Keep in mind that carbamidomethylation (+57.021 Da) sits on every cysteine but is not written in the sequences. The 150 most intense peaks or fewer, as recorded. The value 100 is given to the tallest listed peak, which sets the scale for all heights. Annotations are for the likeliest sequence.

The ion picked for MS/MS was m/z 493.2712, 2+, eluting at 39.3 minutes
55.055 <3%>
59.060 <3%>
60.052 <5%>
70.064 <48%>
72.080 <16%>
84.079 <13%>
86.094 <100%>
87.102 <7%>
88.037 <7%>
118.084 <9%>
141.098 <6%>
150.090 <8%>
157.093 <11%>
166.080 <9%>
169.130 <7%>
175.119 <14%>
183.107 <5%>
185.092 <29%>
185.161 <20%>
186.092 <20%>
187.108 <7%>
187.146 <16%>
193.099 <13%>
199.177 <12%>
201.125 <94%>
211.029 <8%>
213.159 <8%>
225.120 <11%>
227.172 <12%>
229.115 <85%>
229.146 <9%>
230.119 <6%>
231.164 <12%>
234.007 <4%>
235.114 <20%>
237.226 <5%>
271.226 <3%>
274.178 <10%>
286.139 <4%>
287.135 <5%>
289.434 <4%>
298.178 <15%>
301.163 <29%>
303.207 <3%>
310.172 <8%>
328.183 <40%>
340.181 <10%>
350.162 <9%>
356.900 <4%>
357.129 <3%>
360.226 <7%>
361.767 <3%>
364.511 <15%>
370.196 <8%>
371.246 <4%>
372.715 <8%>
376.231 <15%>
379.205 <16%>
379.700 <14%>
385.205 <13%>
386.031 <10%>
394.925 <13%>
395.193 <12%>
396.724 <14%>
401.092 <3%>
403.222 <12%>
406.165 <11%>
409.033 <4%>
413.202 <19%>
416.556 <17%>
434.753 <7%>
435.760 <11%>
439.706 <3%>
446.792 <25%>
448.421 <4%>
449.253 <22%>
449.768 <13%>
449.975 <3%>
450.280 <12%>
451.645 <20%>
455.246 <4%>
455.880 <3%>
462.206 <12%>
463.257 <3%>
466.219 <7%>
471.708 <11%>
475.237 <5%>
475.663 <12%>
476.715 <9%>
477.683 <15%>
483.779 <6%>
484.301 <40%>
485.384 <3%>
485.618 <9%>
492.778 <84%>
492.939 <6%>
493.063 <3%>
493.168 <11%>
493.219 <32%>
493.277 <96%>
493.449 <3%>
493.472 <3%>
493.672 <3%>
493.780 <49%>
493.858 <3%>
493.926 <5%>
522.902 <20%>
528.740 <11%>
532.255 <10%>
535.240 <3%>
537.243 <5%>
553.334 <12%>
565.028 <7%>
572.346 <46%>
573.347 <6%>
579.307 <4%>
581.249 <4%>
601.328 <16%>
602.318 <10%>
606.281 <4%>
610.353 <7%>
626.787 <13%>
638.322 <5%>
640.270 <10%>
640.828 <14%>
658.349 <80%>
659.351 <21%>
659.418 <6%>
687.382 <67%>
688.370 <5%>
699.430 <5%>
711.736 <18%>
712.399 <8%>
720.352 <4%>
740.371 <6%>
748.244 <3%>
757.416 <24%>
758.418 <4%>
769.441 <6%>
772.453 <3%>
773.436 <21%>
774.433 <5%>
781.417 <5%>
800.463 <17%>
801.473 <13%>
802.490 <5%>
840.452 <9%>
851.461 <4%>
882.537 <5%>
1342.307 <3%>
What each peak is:
175.119: y1
601.328: y5
301.163: y5 2+
658.349: y6
757.416: y7
379.205: y7 2+
435.760: y8 2+
229.115: b2
328.183: b3
385.205: b4
310.172: b3-H2O
88.037: a1
201.125: a2
70.064: imm(P)
72.080: imm(V)
86.094: imm(L/I)
230.119: b2 iso1
659.351: y6 iso1
758.418: y7 iso1
Peptide candidates:
#1 DLVGPELSR: 95%
Mods: none
Theoretical neutral mass: 984.5240 Da
Cleavages seen: 5 of 8
From protein: UDP-glucose 4-epimerase (L484_010554, W9SZ80)
Residues: 51-59
Observed mass: 984.528 Da

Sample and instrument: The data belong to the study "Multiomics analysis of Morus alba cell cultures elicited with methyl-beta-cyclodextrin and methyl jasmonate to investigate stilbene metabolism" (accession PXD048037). Sample species: Morus alba. Experimental condition: material: suspension culture cells; extract: total protein, phenol extraction, tryptic digest; treatment: control (unelicited); time: 72 h. The proteins were cleaved with trypsin. Spectra were acquired by CID fragmentation; the instrument was 6550 iFunnel Q-TOF LC/MS.